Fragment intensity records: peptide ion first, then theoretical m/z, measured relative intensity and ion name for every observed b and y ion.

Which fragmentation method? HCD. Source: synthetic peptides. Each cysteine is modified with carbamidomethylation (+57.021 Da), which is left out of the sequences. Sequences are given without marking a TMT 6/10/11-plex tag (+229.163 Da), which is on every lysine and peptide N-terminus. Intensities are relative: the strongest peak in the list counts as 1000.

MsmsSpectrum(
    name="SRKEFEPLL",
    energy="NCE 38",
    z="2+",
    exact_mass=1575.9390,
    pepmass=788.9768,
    ions=[
    (245.186, 70, "y2+"),
    (317.202, 30, "b1+"),
    (342.239, 130, "y3+"),
    (473.303, 60, "b2+"),
    (480.306, 310, "b4++"),
    (553.840, 170, "b5++"),
    (618.350, 1000, "y5+"),
    (666.887, 530, "b7++"),
    (723.429, 340, "b8++"),
    (959.604, 40, "b4+"),
    (1104.650, 40, "y7+"),
    (1106.672, 30, "b5+"),
    (1235.715, 120, "b6+"),
    (1260.751, 40, "y8+")
]
)

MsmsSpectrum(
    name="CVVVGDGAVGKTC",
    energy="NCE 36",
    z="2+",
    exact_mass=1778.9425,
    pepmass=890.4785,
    ions=[
    (179.048, 370, "y1+"),
    (390.201, 850, "b1+"),
    (489.269, 820, "b2+"),
    (588.338, 1000, "b3+"),
    (687.406, 540, "b4+"),
    (694.376, 680, "y4+"),
    (744.428, 210, "b5+"),
    (750.934, 320, "b11++"),
    (793.444, 150, "y5+"),
    (801.458, 440, "b12++"),
    (859.455, 730, "b6+"),
    (921.503, 730, "y7+"),
    (1086.582, 140, "b9+"),
    (1093.551, 460, "y9+"),
    (1192.619, 220, "y10+"),
    (1291.688, 200, "y11+")
]
)

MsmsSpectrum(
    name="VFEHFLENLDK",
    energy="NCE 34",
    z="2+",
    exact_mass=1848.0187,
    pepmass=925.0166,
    ions=[
    (329.239, 444, "b1+"),
    (376.276, 1000, "y1+"),
    (476.307, 259, "b2+"),
    (491.303, 185, "y2+"),
    (604.387, 111, "y3+"),
    (605.350, 556, "b3+"),
    (622.845, 74, "y8++"),
    (623.327, 37, "b8++"),
    (718.430, 259, "y4+"),
    (742.409, 407, "b4+"),
    (760.901, 74, "y10++"),
    (847.472, 296, "y5+"),
    (889.477, 296, "b5+"),
    (960.556, 296, "y6+"),
    (1002.561, 148, "b6+"),
    (1107.625, 259, "y7+"),
    (1131.604, 148, "b7+"),
    (1244.684, 222, "y8+"),
    (1245.646, 185, "b8+"),
    (1358.731, 37, "b9+"),
    (1373.726, 74, "y9+"),
    (1473.758, 185, "b10+"),
    (1520.795, 111, "y10+")
]
)

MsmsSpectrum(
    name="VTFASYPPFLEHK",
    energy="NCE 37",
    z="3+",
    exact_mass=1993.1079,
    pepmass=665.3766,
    ions=[
    (257.171, 280, "y2++"),
    (321.692, 60, "y3++"),
    (329.239, 180, "b1+"),
    (376.276, 910, "y1+"),
    (378.234, 100, "y4++"),
    (430.286, 190, "b2+"),
    (451.768, 50, "y5++"),
    (500.295, 260, "y6++"),
    (513.335, 720, "y2+"),
    (548.821, 970, "y7++"),
    (577.355, 200, "b3+"),
    (642.377, 370, "y3+"),
    (648.392, 450, "b4+"),
    (735.424, 1000, "b5+"),
    (755.461, 240, "y4+"),
    (898.487, 570, "b6+"),
    (902.530, 160, "y5+"),
    (999.582, 350, "y6+"),
    (1096.635, 90, "y7+")
]
)

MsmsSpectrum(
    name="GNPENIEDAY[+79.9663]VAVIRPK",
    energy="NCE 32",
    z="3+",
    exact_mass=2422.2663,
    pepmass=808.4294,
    ions=[
    (287.192, 120, "b1+"),
    (315.218, 190, "y3++"),
    (371.760, 290, "y4++"),
    (376.276, 570, "y1+"),
    (401.235, 780, "b2+"),
    (421.295, 210, "y5++"),
    (456.813, 190, "y6++"),
    (473.328, 760, "y2+"),
    (506.347, 130, "y7++"),
    (627.330, 200, "b4+"),
    (663.381, 1000, "y9++"),
    (720.894, 370, "y10++"),
    (741.373, 350, "b5+"),
    (742.514, 140, "y4+"),
    (785.416, 200, "y11++"),
    (854.457, 230, "b6+"),
    (898.979, 190, "y13++"),
    (912.619, 160, "y6+"),
    (975.980, 190, "b15++"),
    (983.500, 210, "b7+"),
    (1011.688, 130, "y7+"),
    (1012.027, 350, "y15++"),
    (1098.526, 410, "b8+"),
    (1169.564, 130, "b9+"),
    (1412.593, 110, "b10+"),
    (1511.662, 90, "b11+")
]
)

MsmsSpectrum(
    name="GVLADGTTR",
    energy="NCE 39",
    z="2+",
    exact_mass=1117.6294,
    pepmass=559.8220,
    ions=[
    (175.119, 470, "y1+"),
    (276.167, 50, "y2+"),
    (287.192, 140, "b1+"),
    (377.214, 10, "y3+"),
    (386.260, 250, "b2+"),
    (434.236, 1000, "y4+"),
    (499.344, 220, "b3+"),
    (549.263, 30, "y5+"),
    (570.381, 150, "b4+"),
    (620.300, 50, "y6+"),
    (685.408, 420, "b5+"),
    (733.384, 60, "y7+"),
    (742.430, 100, "b6+"),
    (832.452, 20, "y8+"),
    (843.477, 70, "b7+")
]
)

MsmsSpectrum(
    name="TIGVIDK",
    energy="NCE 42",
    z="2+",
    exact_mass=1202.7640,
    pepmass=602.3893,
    ions=[
    (331.218, 850, "b1+"),
    (376.276, 1000, "y1+"),
    (444.302, 220, "b2+"),
    (491.303, 230, "y2+"),
    (501.323, 400, "b3+"),
    (600.392, 280, "b4+"),
    (604.387, 200, "y3+"),
    (703.455, 40, "y4+"),
    (713.476, 80, "b5+"),
    (760.477, 180, "y5+"),
    (828.503, 150, "b6+"),
    (873.561, 90, "y6+")
]
)

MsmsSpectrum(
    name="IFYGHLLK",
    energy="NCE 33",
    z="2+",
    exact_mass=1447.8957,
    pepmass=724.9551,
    ions=[
    (343.254, 1000, "b1+"),
    (370.255, 60, "y4++"),
    (376.276, 980, "y1+"),
    (398.766, 40, "y5++"),
    (424.237, 60, "b5++"),
    (480.297, 30, "y6++"),
    (480.779, 50, "b6++"),
    (489.360, 680, "y2+"),
    (490.323, 640, "b2+"),
    (553.832, 160, "y7++"),
    (602.444, 470, "y3+"),
    (653.386, 360, "b3+"),
    (710.407, 330, "b4+"),
    (739.503, 340, "y4+"),
    (796.524, 510, "y5+"),
    (847.466, 430, "b5+"),
    (959.588, 420, "y6+"),
    (960.550, 440, "b6+"),
    (1073.635, 220, "b7+"),
    (1106.656, 570, "y7+")
]
)

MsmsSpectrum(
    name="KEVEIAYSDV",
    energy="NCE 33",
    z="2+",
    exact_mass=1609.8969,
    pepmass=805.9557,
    ions=[
    (118.086, 20, "y1+"),
    (233.113, 80, "y2+"),
    (320.145, 50, "y3+"),
    (483.209, 30, "y4+"),
    (529.337, 480, "b5++"),
    (564.855, 1000, "b6++"),
    (587.428, 30, "b1+"),
    (646.387, 360, "b7++"),
    (689.903, 170, "b8++"),
    (716.471, 30, "b2+"),
    (747.416, 410, "b9++"),
    (815.539, 20, "b3+"),
    (944.582, 90, "b4+"),
    (1057.666, 60, "b5+"),
    (1128.703, 90, "b6+"),
    (1291.766, 20, "b7+")
]
)